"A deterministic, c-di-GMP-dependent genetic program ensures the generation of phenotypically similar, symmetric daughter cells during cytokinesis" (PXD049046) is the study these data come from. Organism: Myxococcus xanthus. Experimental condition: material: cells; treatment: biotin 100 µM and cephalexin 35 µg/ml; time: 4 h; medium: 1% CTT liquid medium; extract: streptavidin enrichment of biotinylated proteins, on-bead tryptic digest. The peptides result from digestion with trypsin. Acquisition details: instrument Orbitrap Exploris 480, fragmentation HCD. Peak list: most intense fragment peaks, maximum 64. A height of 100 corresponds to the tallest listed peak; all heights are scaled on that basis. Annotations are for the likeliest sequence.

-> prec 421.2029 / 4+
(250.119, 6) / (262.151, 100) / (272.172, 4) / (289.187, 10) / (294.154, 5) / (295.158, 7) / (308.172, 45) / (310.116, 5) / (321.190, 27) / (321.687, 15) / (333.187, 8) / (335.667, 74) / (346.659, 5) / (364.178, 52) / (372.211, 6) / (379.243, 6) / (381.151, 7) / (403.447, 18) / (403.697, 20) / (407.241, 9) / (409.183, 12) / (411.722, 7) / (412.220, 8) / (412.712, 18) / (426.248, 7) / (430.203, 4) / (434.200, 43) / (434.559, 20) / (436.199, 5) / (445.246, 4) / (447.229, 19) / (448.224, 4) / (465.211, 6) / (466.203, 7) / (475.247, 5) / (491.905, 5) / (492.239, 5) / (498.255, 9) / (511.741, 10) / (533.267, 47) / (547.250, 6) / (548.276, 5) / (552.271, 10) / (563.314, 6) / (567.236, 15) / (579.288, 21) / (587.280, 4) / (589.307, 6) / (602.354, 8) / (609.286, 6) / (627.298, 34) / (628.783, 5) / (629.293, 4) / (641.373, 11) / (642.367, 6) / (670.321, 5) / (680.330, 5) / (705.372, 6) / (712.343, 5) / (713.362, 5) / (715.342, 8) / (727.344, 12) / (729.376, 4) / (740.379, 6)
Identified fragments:
403.697  y14++++ 13C
434.559  y11+++
403.447  y14++++
289.187  y3
381.151  b4
295.158  y5++
426.248  y4
465.211  b12+++
589.307  y5
547.250  b10++
492.239  y13+++ 13C
628.783  b11++
491.905  y13+++
Leading candidate: AHGDLRENAEYHAAK, strong
Modified residues: none
Bond coverage: 6 of 14
Source protein: Transcription elongation factor GreA (greA, A0AAE6G014)
Position in protein: 42-56